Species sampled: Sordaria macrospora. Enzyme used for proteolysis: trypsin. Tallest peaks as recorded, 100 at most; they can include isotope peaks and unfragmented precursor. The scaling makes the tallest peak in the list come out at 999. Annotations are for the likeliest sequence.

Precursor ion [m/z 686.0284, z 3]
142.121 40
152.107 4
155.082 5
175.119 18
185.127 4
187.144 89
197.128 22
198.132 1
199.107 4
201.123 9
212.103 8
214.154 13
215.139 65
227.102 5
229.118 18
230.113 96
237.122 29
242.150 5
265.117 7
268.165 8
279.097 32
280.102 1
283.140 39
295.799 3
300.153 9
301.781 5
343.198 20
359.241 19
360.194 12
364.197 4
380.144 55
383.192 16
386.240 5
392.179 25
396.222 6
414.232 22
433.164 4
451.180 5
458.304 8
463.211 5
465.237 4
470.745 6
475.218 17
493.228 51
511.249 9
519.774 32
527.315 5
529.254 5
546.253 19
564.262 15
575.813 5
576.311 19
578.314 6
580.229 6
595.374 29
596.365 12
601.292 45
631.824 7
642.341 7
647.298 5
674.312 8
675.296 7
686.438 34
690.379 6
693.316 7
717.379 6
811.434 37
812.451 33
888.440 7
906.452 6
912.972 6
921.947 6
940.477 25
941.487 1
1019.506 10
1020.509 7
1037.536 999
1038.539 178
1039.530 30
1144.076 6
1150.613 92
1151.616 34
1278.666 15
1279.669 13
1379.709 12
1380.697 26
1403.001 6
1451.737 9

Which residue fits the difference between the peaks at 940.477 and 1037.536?
With a residue mass of 97.053, proline (P) matches the gap of 97.059.

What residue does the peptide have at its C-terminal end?
R, that is, arginine.

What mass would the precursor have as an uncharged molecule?
Taking the proton mass 1.00728 off the m/z and then multiplying by 3 gives 2055.063 Da.

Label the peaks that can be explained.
[(175.119, "y1"), (359.241, "y3"), (458.304, "y4"), (595.374, "y5"), (811.434, "y7"), (940.477, "y8"), (470.745, "y8^2"), (1037.536, "y9"), (1150.613, "y10"), (575.813, "y10^2"), (1278.666, "y11"), (1379.709, "y12"), (690.379, "y12^2"), (215.139, "b2"), (493.228, "b4"), (906.452, "b8"), (1019.506, "y9-18"), (717.379, "y13-17^2"), (912.972, "y16-17^2"), (197.128, "b2-18"), (360.194, "b3-18"), (475.218, "b4-18"), (888.440, "b8-18"), (187.144, "a2"), (465.237, "a4"), (185.127, "internal LA"), (199.107, "internal PE-28"), (201.123, "internal DL-28"), (212.103, "internal TQ-18"), (214.154, "internal QI-28"), (227.102, "internal PE"), (229.118, "internal DL"), (230.113, "internal TQ"), (237.122, "internal TY-28"), (242.150, "internal QI"), (265.117, "internal TY"), (279.097, "internal YD"), (300.153, "internal DLA"), (343.198, "internal TQI"), (380.144, "internal TYD"), (392.179, "internal YDL"), (414.232, "internal LATQ"), (198.132, "b2-18 iso1"), (280.102, "internal YD iso1"), (941.487, "y8 iso1"), (1020.509, "y9-18 iso1"), (1038.539, "y9 iso1"), (1151.616, "y10 iso1"), (1279.669, "y11 iso1")]

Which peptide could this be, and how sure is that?
ITYDLATQIPESEHVALR
Match confidence: 0.98

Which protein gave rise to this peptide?
Importin N-terminal domain-containing protein (SMACR_00993, A0A8S8ZHG6), residues 74 to 91.

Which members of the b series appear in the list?
b2, b4 and b8.